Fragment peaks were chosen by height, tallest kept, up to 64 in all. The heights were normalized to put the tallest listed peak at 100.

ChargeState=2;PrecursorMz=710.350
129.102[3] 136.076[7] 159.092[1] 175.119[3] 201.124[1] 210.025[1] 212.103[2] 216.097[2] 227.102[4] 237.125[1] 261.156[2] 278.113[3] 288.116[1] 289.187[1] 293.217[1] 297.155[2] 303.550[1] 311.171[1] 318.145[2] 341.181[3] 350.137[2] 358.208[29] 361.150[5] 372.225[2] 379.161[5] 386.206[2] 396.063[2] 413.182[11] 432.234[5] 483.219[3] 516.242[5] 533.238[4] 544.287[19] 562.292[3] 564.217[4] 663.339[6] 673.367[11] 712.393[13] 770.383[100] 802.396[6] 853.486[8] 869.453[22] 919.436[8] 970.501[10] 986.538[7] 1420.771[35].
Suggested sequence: ATYNTVPEWPNK (prob. 0.99)
Modifications: none | Elemental formula: C65H94N16O20 | Calculated mass: 1418.6830 Da | Matched intensity: 63% | Cleavages seen: 6 of 11 | Neutral mass: 1418.685 Da | Residues whose order the peaks leave open: A1-N4, P7-E8, N11-K12
Fragment annotation:
129.102[3][y1-18] 136.076[7][Imm-Y] 159.092[1][Imm-W] 175.119[3][unknown] 201.124[1][internal TV] 210.025[1][unknown] 212.103[2][internal PN] 216.097[2][internal NT] 227.102[4][internal PE] 237.125[1][unknown] 261.156[2][y2] 278.113[3][internal YN] 288.116[1][unknown] 289.187[1][unknown] 293.217[1][unknown] 297.155[2][unknown] 303.550[1][unknown] 311.171[1][unknown] 318.145[2][b3-18] 341.181[3][y3-17] 350.137[2][unknown] 358.208[29][y3] 361.150[5][internal TYN-18] 372.225[2][unknown] 379.161[5][internal TYN] 386.206[2][unknown] 396.063[2][unknown] 413.182[11][internal PEW] 432.234[5][unknown] 483.219[3][unknown] 516.242[5][unknown] 533.238[4][b5-18] 544.287[19][y4] 562.292[3][unknown] 564.217[4][unknown] 663.339[6][unknown] 673.367[11][unknown] 712.393[13][unknown] 770.383[100][y6] 802.396[6][unknown] 853.486[8][unknown] 869.453[22][y7] 919.436[8][unknown] 970.501[10][y8] 986.538[7][unknown] 1420.771[35][unknown].

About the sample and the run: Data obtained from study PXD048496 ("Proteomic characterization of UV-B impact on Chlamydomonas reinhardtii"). The sample originates from Chlamydomonas reinhardtii. Recorded for this sample: material: cells, membrane-enriched pellet; treatment: UV-B; time: 16 h; medium: High Salt Medium. Proteolysis: trypsin. Source instrument: Q Exactive HF.